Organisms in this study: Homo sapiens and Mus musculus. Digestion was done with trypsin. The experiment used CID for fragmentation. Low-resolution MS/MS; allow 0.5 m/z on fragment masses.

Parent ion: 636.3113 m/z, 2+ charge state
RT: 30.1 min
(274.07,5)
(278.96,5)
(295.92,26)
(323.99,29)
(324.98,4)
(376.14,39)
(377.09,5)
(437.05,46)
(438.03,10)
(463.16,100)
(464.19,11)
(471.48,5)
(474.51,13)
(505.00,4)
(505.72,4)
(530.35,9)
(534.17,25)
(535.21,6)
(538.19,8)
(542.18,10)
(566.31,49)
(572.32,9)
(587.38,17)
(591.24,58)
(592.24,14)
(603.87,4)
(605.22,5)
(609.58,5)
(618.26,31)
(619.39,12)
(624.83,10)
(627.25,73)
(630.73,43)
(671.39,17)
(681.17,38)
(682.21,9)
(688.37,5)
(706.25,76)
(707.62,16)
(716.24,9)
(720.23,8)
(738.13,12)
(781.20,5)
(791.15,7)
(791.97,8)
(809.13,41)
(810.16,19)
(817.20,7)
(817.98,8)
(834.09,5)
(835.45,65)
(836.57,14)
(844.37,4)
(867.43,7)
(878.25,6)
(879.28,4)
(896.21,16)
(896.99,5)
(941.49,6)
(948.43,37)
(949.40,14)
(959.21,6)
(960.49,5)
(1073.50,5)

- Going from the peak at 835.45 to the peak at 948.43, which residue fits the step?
  Observed difference: 112.98. Matching residue: leucine or isoleucine (L/I). Residue mass: 113.08.

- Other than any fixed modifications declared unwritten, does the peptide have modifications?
  Yes. What should be reported: carbamidomethylation on C1 and a TMT 6/10/11-plex tag on K9.

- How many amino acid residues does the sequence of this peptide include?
  9 residues.

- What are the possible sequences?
  C(cam)YLEDGASK(tmt) - 99%

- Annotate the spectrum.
  y2+ 463.16
y5+ 706.25
p-H2O++ 627.25
y6+ 835.45
y4+ 591.24
b3+ 437.05
b7+ 809.13
y1+ 376.14
b5+ 681.17
y7+ 948.43
b2+ 323.99
a2+ 295.92
y3+ 534.17
b7+ isotope 810.16
b8+ 896.21
y4+ isotope 592.24
y7+ isotope 949.40
y6+ isotope 836.57
b6+ 738.13
y2+ isotope 464.19
b3+ isotope 438.03
b5+ isotope 682.21
b6-H2O+ 720.23
y6-H2O+ 817.20
b7-H2O+ 791.15
b8-H2O+ 878.25
y3+ isotope 535.21
y1+ isotope 377.09
a7+ 781.20
y5-H2O+ 688.37
b8-H2O+ isotope 879.28

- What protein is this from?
  Neuronal growth regulator 1 (NEGR1, Q7Z3B1, Homo sapiens), residues 60 to 68 (shared; other genes: 1).

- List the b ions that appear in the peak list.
  b2, b3, b5, b6, b7 and b8.